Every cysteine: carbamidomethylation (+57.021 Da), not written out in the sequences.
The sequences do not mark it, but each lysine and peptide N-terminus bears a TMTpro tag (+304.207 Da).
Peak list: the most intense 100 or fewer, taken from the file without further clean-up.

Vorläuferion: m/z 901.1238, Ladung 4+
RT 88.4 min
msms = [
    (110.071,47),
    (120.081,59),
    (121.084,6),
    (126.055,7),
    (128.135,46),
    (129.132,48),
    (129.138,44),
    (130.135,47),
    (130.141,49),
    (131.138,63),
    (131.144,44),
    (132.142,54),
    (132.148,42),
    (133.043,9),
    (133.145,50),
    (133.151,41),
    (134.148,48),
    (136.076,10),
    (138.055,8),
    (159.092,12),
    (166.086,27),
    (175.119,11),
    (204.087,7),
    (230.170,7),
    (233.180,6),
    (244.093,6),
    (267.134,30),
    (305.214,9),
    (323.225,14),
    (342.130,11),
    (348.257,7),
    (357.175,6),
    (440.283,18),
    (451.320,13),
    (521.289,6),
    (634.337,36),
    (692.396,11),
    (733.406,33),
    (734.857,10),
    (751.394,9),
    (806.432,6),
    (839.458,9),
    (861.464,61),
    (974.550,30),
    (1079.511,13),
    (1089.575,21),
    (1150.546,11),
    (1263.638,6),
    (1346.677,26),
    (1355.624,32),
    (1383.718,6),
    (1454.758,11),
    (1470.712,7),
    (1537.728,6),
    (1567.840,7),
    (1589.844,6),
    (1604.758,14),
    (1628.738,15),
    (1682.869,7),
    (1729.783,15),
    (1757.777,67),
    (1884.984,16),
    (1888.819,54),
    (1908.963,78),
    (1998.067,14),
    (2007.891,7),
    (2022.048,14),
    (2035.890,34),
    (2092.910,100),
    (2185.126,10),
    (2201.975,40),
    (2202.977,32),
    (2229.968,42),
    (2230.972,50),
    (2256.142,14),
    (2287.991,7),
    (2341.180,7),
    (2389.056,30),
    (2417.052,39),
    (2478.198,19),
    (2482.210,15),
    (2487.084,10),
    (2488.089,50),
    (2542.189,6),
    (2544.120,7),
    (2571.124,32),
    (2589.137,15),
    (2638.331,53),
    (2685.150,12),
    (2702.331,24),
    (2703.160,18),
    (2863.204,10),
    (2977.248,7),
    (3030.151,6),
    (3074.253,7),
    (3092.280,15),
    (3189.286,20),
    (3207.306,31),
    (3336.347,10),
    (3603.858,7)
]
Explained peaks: 166.09 (y1 +F) | 267.13 (y2 +T) | 521.29 (b2 +SE) | 806.43 (b4 +ER) | 1355.62 (b8) | 734.86 (b9++ +I) | 1628.74 (b10 +C) | 1757.78 (b11 +E) | 1888.82 (b12 +M) | 2035.89 (b13 +F) | 2092.91 (b14 +G) | 2229.97 (b15 +H) | 2487.08 (b17 +WA) | 2571.12 (b18-NH3) | 2685.15 (b19-NH3) | 3074.25 (b22-NH3) | 3189.29 (b23-NH3) | 1729.78 (a11) | 2007.89 (a13) | 2201.98 (a15) | 110.07 (Imm-H) | 120.08 (Imm-F) | 133.04 (Imm-C(cam)) | 136.08 (Imm-Y) | 159.09 (Imm-W) | 305.21 (cleaved tag) | 128.14 (tag reporter) | 129.13 (tag reporter) | 129.14 (tag reporter) | 130.14 (tag reporter) | 130.14 (tag reporter) | 131.14 (tag reporter) | 131.14 (tag reporter) | 132.14 (tag reporter) | 132.15 (tag reporter) | 133.15 (tag reporter) | 133.15 (tag reporter) | 134.15 (tag reporter) | 121.08 (Imm-F 13C) | 2202.98 (a15 13C) | 2230.97 (b15 13C)
Assignment: SEERPYCEICEMFGHWATNCNDDETF
Estimated confidence: high, 99%
Calculated monoisotopic mass: 3600.4651 Da
Error: +0.3 ppm
Intensity explained: 59%
Backbone bonds with an ion: 13 of 25
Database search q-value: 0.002
Protein: CAP-Gly domain-containing linker protein 1 (Clip1, Q9JK25)
Location: 1295-1320
Stretches of unproven order: S1-E2, E3-R4, P5-E8, W16-A17, T18-E24

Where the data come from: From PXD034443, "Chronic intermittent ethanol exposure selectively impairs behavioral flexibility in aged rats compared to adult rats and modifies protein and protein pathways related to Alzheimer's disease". The sample analysed here came from Rattus norvegicus. Recorded for this sample: material: hippocampus; time: aged (70 weeks old at start); tmt mix: ethanol gavage and water gavage rats; fraction: 15. Proteolysis was carried out with trypsin. Instrument for these spectra: Q Exactive HF.